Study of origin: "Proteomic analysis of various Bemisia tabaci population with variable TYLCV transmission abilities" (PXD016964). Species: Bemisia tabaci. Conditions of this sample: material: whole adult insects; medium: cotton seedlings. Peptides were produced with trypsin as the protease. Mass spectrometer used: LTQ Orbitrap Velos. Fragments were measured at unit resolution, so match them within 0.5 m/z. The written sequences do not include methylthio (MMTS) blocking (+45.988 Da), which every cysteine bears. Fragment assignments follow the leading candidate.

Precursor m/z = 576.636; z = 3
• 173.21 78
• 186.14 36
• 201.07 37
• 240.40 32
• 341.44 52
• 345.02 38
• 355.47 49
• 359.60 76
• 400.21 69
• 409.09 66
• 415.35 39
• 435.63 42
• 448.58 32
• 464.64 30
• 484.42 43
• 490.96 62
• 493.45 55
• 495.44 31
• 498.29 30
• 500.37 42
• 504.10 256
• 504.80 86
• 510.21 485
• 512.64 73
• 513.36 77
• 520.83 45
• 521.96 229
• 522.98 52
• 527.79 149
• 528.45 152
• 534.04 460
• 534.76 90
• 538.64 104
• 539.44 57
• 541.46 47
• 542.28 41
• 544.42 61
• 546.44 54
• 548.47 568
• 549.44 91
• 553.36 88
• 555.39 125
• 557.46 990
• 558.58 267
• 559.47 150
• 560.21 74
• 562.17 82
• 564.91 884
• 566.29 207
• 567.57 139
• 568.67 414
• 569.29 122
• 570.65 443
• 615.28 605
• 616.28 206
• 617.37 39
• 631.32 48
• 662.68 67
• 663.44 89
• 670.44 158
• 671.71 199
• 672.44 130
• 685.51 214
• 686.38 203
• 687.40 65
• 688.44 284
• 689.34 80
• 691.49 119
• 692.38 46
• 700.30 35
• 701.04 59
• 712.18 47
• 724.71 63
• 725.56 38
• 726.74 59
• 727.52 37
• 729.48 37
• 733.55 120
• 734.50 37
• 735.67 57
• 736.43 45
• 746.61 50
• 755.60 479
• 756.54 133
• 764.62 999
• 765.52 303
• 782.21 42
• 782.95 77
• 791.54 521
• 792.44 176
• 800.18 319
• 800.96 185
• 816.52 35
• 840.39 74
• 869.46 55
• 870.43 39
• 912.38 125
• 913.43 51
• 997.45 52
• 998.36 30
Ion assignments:
y5: 544.42
y6 +S: 631.32
y7 +G: 688.44
y8 +K: 816.52
y10^2 +PE: 521.96
y11^2 +A: 557.46
y15^2: 764.62
y15^3: 510.21
b2 +SI: 201.07
b5 +GKN: 500.37
b9: 912.38
b14^2: 685.51
b16^2 +PD: 791.54
y7-H2O: 670.44
a2: 173.21
b6 or y12^2: 615.28
parent-H2O^3: 570.65
y7 iso1: 689.34
b9 iso1: 913.43
Rank 1: SIGKNDAPEKGSGKPDK [almost certain, 99%]
Modifications: none | Share of listed intensity explained: 36% | Cleavages seen: 10 of 16 | Protein match: Ribosomal protein L11 (BEMITA_LOCUS1930, A0A9P0A229) | Position in protein: 2-18 | Species: Bemisia tabaci